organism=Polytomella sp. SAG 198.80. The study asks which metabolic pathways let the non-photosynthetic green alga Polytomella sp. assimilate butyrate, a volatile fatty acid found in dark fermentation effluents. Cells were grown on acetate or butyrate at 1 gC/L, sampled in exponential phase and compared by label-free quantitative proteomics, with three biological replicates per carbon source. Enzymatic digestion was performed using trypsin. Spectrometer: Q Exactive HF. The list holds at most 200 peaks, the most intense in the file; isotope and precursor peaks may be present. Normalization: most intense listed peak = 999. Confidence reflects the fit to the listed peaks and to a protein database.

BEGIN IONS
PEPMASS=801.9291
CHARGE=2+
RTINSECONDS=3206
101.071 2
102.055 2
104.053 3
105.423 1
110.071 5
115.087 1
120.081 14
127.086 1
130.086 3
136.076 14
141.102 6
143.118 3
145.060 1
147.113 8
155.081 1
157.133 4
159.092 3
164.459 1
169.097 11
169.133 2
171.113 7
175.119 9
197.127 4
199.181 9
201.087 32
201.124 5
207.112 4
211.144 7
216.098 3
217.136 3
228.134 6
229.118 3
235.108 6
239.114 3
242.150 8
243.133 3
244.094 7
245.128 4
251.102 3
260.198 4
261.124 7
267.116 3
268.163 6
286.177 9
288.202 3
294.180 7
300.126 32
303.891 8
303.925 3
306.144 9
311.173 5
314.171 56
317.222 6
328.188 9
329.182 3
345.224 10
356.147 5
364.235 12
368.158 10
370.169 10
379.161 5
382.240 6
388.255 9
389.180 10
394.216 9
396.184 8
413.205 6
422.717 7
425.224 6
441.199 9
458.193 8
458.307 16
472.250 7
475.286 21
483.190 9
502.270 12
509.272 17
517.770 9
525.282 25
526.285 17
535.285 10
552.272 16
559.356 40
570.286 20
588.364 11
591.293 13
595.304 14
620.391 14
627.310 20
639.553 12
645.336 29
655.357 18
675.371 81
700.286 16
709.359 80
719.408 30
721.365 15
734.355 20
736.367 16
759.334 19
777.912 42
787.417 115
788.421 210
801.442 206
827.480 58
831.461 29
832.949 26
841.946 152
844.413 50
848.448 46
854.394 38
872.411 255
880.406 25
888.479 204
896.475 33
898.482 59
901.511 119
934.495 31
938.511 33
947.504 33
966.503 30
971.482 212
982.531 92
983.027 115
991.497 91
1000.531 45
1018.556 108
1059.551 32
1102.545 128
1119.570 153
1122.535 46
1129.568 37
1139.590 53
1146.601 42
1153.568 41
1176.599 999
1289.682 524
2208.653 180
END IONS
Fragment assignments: immonium E at 102.055 | internal LG-CO at 143.118 | immonium W at 159.092 | internal LG at 171.113 | y1 at 175.119 | b2 at 201.087 | internal IN at 228.134 | internal EI at 243.133 | a3 at 286.177 | y2 at 288.202 | b3 at 314.171 | y3 at 345.224 | internal LGW(diox) at 389.180 | y4 at 458.307 | y5 at 559.356 | y11 2+ at 645.336 | y7 at 788.421 | y8 at 901.511 | y9-NH3 at 1102.545 | y9 at 1119.570 | y10 at 1176.599 | y11 at 1289.682
Candidate: AEILGW(diox)INDTLGLR
Probability: 0.90
Lower-ranked matches: none found
Modified residues: dioxidation on W6; Calculated mass: 1601.8413 Da; Mass error: +1.5 ppm; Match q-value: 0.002; Protein: Uncharacterized protein (PPAR00522_LOCUS19758, A0A6U0YMX1); Location: 40-53